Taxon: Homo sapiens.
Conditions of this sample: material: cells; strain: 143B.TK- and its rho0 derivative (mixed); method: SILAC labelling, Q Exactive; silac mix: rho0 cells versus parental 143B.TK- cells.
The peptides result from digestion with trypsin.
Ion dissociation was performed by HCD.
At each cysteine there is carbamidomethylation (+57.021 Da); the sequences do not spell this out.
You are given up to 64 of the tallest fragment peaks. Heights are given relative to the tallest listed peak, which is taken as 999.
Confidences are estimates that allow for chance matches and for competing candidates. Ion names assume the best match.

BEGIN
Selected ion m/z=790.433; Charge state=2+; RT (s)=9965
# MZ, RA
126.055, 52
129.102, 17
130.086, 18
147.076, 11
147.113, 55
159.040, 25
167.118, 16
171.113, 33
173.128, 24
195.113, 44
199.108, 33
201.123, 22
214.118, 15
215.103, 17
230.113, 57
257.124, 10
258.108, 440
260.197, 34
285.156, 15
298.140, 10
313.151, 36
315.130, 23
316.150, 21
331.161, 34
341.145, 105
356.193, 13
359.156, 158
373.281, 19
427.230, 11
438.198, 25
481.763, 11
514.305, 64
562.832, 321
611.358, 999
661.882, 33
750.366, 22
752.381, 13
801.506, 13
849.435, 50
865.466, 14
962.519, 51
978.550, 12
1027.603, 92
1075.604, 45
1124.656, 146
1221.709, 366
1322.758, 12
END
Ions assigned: [(129.102, "y1-H2O"), (130.086, "y1-NH3"), (147.113, "y1"), (159.040, "b1"), (167.118, "internal-PP-CO"), (171.113, "internal-TP-CO"), (173.128, "internal-VT-CO"), (195.113, "internal-PP"), (199.108, "internal-TP"), (201.123, "internal-VT"), (230.113, "a2"), (258.108, "b2"), (260.197, "y2"), (331.161, "a3"), (341.145, "b3-H2O"), (359.156, "b3"), (373.281, "y3"), (438.198, "b4-H2O"), (514.305, "y9++"), (562.832, "y10++"), (611.358, "y11++"), (661.882, "y12++"), (801.506, "y7"), (1027.603, "y9"), (1124.656, "y10"), (1221.709, "y11"), (1322.758, "y12")]
Candidate sequences:
1) [Carbamyl]-DVTPPPETEVVLIK (almost certain, 99%)
Mods: carbamylation on the N-terminus | Elemental formula: C71H118N16O24 | Monoisotopic mass: 1578.8505 Da | Explained intensity: 88% | From protein: Microtubule-associated protein 4 (MAP4, P27816) | Protein positions: 519-532 | Species: Homo sapiens | Residues the ladder does not order: P6-E7, T8-V11